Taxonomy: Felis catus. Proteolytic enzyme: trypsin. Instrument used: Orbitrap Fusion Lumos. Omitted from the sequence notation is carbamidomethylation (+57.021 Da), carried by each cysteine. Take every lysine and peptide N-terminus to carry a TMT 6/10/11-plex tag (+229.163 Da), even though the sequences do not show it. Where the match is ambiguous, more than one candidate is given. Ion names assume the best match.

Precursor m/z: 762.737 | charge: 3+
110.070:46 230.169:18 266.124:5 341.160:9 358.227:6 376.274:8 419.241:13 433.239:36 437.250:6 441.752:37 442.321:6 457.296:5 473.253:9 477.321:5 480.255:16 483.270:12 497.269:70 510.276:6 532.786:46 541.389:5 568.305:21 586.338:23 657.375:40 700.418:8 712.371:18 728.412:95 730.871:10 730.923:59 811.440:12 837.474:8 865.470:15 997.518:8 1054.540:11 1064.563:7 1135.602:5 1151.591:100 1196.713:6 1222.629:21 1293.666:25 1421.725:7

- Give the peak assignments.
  {"y7": 712.371, "y8": 811.440, "y9": 997.518, "y10": 1054.540, "y11": 1151.591, "y12": 1222.629, "y13": 1293.666, "y14": 1421.725, "b2": 358.227, "b3": 457.296, "b4": 586.338, "b5": 657.375, "b6": 728.412, "b7": 865.470, "b7 2+": 433.239, "b8 2+": 497.269, "b9": 1064.563, "b9 2+": 532.786, "b10": 1135.602, "b10 2+": 568.305, "y5-NH3": 480.255, "a6": 700.418, "a7": 837.474, "int. HQ": 266.124, "int. PGW": 341.160, "H immonium": 110.070, "tag ion": 230.169}

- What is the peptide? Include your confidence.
  GAVEAAHQAAPGWVSQPPGAR
Probability: 0.99

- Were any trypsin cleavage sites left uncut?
  None were missed.

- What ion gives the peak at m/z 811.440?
  mz=811.440; ion=y8; description=the last 8 residues (VSQPPGAR), charge 1+